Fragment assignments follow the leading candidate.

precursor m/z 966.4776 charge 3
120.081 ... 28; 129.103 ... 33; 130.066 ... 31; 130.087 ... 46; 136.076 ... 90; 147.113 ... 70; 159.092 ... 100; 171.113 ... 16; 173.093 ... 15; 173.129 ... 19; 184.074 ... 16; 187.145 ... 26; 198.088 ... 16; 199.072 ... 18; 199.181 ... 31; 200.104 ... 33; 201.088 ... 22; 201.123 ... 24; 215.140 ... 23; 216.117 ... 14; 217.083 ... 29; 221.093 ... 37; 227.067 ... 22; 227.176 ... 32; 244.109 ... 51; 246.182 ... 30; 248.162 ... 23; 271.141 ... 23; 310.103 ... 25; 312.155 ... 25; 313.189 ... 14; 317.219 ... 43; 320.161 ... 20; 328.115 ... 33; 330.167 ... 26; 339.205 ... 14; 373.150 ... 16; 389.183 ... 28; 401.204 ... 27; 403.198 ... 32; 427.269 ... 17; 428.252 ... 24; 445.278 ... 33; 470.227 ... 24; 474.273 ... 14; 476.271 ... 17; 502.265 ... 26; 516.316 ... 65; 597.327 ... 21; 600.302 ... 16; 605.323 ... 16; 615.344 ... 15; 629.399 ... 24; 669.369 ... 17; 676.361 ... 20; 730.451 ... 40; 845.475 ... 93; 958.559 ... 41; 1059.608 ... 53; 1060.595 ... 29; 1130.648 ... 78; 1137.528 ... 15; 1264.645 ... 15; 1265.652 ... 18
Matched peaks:
m/z 129.10: y1-H2O
m/z 130.09: y1-NH3
m/z 136.08: imm Y
m/z 147.11: y1
m/z 159.09: imm W
m/z 171.11: internal-IG
m/z 173.09: internal-AT
m/z 173.13: internal-SI-CO
m/z 187.15: internal-IT-CO
m/z 199.07: internal-TD-H2O
m/z 200.10: internal-AQ
m/z 201.12: internal-SI
m/z 215.14: internal-IT
m/z 217.08: internal-TD
m/z 221.09: b2
m/z 244.11: internal-GW
m/z 246.18: y2
m/z 271.14: internal-AQA
m/z 312.16: internal-ITD-H2O
m/z 313.19: internal-LAQ
m/z 317.22: y3
m/z 320.16: b3
m/z 330.17: internal-ITD
m/z 373.15: internal-GWE
m/z 389.18: b4-H2O
m/z 401.20: internal-ITDA
m/z 427.27: y4-H2O
m/z 428.25: y4-NH3
m/z 445.28: y4
m/z 502.27: b5-H2O
m/z 516.32: y5
m/z 629.40: y6
m/z 730.45: y7
m/z 845.48: y8
m/z 958.56: y9
m/z 1059.61: y10
m/z 1130.65: y11
m/z 1137.53: b11
Best hit: YGVSITDAC[+57.0215]IGWEDTVATLDTLAQAVK
ID confidence: confident, 99%
Not ruled out: -
Elemental formula: C127H201N31O44S; Precursor mass error: -1.9 ppm; Bond coverage: 14 of 26; Order taken from the database: Y1-G2, S4-G11, W12-V16

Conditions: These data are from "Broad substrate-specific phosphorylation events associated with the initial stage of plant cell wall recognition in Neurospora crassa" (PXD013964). Organism of origin: Neurospora crassa. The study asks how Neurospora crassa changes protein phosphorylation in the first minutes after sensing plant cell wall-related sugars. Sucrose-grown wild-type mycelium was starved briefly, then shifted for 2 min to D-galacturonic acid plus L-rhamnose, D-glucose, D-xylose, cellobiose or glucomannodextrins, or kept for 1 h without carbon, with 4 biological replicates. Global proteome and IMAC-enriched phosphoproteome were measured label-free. Sample details: strain: FGSC 2489; genotype: wild type; medium: Vogel's salts, pre-grown on 2% sucrose; treatment: D-xylose; dose: 2 mM; time: 2 minute. Protease used: trypsin. The mass spectrometer was Q Exactive.